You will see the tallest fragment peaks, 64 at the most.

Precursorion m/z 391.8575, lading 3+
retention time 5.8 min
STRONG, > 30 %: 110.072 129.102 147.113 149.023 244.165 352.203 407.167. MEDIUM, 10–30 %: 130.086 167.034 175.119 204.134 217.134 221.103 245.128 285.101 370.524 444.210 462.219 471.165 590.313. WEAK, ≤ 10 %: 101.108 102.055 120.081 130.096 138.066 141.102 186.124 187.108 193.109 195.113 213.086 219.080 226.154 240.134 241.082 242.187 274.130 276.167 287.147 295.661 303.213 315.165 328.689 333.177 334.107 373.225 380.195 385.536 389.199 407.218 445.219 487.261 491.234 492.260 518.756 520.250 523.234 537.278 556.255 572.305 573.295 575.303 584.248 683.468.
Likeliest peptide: HM[+15.9949]ADLKEEGK
Confidence: very strong
Modified residues: oxidation on M2
Error: +0.9 ppm
Intensity explained: 68%
Source protein: NADP-dependent oxidoreductase domain-containing protein (AXG93_829s1090, A0A176W212)
Neutral mass: 1172.551 Da
Residues whose order the peaks leave open: A3-D4
Peak labels: {"101.108": "Imm-K", "102.055": "Imm-E", "110.072": "Imm-H", "129.102": "y1-18", "130.086": "y1-17", "147.113": "y1", "186.124": "y2-18", "187.108": "y2-17", "204.134": "y2", "219.080": "int M[+15.9949]A", "221.103": "b2-64", "242.187": "int LK", "285.101": "b2", "287.147": "y5-17^2", "295.661": "y5^2", "315.165": "y3-18", "333.177": "y3", "334.107": "int M[+15.9949]AD", "352.203": "y6^2", "370.524": "precursor-64^3", "407.167": "b4-64", "444.210": "y4-18", "462.219": "y4", "471.165": "b4", "518.756": "y9^2", "520.250": "b5-64", "556.255": "a5", "572.305": "y5-18", "584.248": "b5", "590.313": "y5"}

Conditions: Organism: Marchantia polymorpha. The sample: run type: fraction series; material: thallus with rhizoids; pooled conditions: Tak-1, Tak-2, Mpfer-1, Mpmri-1; extract: strong cation exchange fractionation; fraction: SCX fraction 8. Digestion of the proteins employed trypsin. Fragmentation by HCD; spectra measured on Q Exactive Plus.